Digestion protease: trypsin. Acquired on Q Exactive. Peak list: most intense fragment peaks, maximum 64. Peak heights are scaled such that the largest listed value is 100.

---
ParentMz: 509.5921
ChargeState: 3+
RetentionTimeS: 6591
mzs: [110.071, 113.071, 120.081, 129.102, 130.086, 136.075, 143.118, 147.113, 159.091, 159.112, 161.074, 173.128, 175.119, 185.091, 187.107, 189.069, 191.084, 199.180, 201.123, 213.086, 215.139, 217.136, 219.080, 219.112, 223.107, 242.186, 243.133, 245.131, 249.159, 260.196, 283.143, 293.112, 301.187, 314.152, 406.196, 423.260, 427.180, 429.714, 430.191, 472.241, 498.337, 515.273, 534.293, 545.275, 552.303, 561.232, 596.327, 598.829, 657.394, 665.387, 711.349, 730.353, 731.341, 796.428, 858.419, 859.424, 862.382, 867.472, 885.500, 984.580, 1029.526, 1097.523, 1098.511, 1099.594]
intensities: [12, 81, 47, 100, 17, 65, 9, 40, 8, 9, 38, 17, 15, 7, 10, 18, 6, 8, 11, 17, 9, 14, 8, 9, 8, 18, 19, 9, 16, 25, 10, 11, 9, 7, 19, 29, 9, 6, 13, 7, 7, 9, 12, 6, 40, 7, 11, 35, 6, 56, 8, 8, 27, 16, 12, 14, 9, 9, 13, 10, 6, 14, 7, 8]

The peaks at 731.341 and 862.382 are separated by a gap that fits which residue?
The separation is 131.041, consistent with methionine (M) at residue mass 131.040.

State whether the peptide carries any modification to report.
Modified: yes (deamidation on N6).

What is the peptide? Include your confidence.
GMLKDN[Deamidated]AMLEYLK
P(correct): 0.98

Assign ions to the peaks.
y1-H2O 129.10 | y1-NH3 130.09 | immonium Y 136.08 | y1 147.11 | a2 161.07 | b2 189.07 | y2-H2O 242.19 | y2 260.20 | internal LEY 406.20 | y3 423.26 | internal KDN[Deamidated]A 430.19 | internal LKDN[Deamidated] 472.24 | y4-H2O 534.29 | b5 545.28 | y4 552.30 | y5 665.39 | b7 731.34 | y6 796.43 | b8 862.38 | y7 867.47 | y9 1097.52

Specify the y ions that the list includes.
y1, y2, y3, y4, y5, y6, y7 and y9.